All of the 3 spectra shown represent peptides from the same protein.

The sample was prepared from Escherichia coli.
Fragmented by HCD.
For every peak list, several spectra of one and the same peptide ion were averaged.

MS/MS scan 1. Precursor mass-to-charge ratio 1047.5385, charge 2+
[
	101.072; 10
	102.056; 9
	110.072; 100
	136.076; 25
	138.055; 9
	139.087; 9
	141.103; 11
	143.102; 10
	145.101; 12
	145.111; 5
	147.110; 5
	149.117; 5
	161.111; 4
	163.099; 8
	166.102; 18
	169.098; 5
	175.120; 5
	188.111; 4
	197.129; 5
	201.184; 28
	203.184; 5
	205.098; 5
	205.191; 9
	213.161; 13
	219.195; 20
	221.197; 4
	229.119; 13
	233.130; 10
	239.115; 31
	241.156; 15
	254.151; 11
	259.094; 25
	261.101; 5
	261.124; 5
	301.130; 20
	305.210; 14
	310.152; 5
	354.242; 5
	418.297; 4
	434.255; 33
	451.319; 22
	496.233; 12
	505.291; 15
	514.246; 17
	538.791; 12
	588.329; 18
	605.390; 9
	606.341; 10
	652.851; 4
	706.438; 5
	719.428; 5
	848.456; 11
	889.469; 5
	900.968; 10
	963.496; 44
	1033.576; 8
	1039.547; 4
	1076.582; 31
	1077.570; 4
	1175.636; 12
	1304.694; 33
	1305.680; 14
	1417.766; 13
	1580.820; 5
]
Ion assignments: 205.098 y1 +W | 514.246 y4 +HTA | 434.255 b1 +(itraq8)-E | 505.291 b2 +A | 606.341 b3 +T | 719.428 b4 +L | 848.456 b5 +E | 963.496 b6 +D | 1076.582 b7 +I | 1175.636 b8 +V | 1304.694 b9 +E | 1417.766 b10 +L | 1580.820 b11 +Y | 496.233 y4-H2O | 588.329 b3-H2O | 900.968 b13-H2O^2 | 213.161 IV internal | 229.119 DI internal | 239.115 HT internal | 301.130 YH internal | 310.152 HTA internal | 102.056 imm E | 110.072 imm H | 136.076 imm Y | 305.210 cleaved tag | 1077.570 b7 iso1 | 1305.680 b9 iso1
Plausible peptides:
1) (itraq8)-EATLEDIVELYHTAW: 0.99

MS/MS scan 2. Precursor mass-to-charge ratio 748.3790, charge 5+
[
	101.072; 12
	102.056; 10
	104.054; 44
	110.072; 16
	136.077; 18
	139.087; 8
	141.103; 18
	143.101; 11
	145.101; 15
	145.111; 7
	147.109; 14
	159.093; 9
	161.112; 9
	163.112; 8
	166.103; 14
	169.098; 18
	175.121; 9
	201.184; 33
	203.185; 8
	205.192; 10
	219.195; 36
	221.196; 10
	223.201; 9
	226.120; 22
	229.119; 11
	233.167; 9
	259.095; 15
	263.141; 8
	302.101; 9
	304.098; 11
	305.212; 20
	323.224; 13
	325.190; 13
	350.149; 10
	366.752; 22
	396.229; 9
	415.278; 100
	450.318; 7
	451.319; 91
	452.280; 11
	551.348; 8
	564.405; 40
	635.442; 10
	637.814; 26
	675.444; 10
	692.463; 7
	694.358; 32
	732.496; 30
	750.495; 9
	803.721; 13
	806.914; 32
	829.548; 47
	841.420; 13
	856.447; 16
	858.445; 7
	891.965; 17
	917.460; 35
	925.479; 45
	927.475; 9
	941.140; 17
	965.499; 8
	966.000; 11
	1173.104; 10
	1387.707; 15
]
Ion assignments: 451.319 y1 +K(itraq8) | 564.405 y2 +L | 635.442 y3 +A | 732.496 y4 +P | 366.752 y4^2 | 829.548 y5 +P | 415.278 y5^2 | 452.280 b1 +(itraq8)-F | 551.348 b2 +V | 925.479 b5 +C(cam)VD | 637.814 b8^2 +PHD | 1387.707 b9 +I | 694.358 b9^2 | 806.914 b11^2 +PQ | 856.447 b12^2 +V | 891.965 b13^2 +A | 965.499 b14^2 +F | 141.103 PA-CO internal | 169.098 PA internal | 226.120 PQ internal | 229.119 DI internal | 302.101 DAD internal | 304.098 MDG internal | 325.190 PQV internal | 350.149 DPH internal | 396.229 PQVA internal | 101.072 imm Q | 104.054 imm M | 110.072 imm H | 305.212 cleaved tag | 966.000 b14^2 iso1
Plausible peptides:
1) (itraq8)-FVC(cam)VDPHDIPQVAFIDADMMDGMPPALK(itraq8): 0.99

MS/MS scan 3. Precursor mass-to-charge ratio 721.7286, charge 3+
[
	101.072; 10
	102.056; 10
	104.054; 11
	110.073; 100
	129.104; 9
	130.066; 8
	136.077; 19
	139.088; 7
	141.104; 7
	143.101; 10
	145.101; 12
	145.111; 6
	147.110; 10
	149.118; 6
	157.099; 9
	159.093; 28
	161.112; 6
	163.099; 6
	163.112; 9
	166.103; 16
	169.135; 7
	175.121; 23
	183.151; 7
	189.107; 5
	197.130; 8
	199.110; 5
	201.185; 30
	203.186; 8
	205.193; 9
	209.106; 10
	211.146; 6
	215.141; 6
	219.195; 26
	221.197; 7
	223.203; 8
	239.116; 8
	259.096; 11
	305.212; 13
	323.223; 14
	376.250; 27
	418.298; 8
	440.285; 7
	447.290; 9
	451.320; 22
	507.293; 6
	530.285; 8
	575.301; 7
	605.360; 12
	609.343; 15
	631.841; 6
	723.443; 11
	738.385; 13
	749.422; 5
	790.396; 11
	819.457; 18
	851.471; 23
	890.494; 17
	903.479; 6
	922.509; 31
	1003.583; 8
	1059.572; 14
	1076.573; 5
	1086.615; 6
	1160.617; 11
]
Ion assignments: 175.121 y1 +R | 609.343 y5 | 738.385 y6 +E | 851.471 y7 +I | 922.509 y8 +A | 1059.572 y9 +H | 530.285 y9^2 | 1160.617 y10 +T | 376.250 b1 +(itraq8)-A | 447.290 b2 +A | 605.360 b4 +TG | 819.457 b6 +VD | 890.494 b7 +A | 1003.583 b8 +L | 1086.615 b9-H2O | 129.104 GV-CO internal | 157.099 GV internal | 197.130 LT-H2O internal | 209.106 HA internal | 215.141 LT internal | 239.116 TH internal | 102.056 imm E | 110.073 imm H | 136.077 imm Y | 305.212 cleaved tag
Plausible peptides:
1) (itraq8)-AATGVDALTHAIEGYITR: 0.99

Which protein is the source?
Lactaldehyde reductase (fucO, P0A9S1).

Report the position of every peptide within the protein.
FVCVDPHDIPQVAFIDADMMDGMPPALK (162-189), AATGVDALTHAIEGYITR (190-207), EATLEDIVELYHTAW (368-382).

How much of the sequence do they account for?
Covered residues: 61/382 (16%).